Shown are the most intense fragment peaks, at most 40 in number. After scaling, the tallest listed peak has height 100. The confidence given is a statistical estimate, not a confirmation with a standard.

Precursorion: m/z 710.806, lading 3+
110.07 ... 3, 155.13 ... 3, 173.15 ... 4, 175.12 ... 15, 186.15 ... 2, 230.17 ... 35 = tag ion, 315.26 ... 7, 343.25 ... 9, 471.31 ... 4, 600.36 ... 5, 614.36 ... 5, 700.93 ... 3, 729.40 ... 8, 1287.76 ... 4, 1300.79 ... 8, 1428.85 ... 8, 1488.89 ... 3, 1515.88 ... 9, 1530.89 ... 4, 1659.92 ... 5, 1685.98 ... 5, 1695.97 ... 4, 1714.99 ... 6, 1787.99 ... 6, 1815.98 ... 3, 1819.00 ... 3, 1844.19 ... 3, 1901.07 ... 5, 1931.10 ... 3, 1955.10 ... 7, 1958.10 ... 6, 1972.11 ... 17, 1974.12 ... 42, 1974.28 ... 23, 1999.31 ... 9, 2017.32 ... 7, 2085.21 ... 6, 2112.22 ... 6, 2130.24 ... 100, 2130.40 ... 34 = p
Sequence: [TMT6plex]-NILLEEK[TMT6plex]VK[TMT6plex]K[TMT6plex] [low, 60%]

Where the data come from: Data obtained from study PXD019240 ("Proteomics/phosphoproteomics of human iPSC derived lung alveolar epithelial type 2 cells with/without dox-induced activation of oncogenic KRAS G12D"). Sample: Homo sapiens. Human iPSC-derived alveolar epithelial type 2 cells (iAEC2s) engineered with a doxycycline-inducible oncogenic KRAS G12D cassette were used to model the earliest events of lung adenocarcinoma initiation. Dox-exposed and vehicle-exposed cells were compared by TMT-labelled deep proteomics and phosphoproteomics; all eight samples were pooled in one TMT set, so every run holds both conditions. Recorded for this sample: strain: iPSC line with NKX2-1 GFP and SFTPC tdTomato reporters; material: iPSC-derived alveolar epithelial type 2 cells; genotype: doxycycline-inducible KRAS G12D in AAVS1; extract: whole proteome; tmt mix: doxycycline vs vehicle. The proteins had been digested by trypsin. Spectra were acquired on Q Exactive HF-X. Where isotope peaks gave a fragment's charge, it was converted to its singly charged m/z.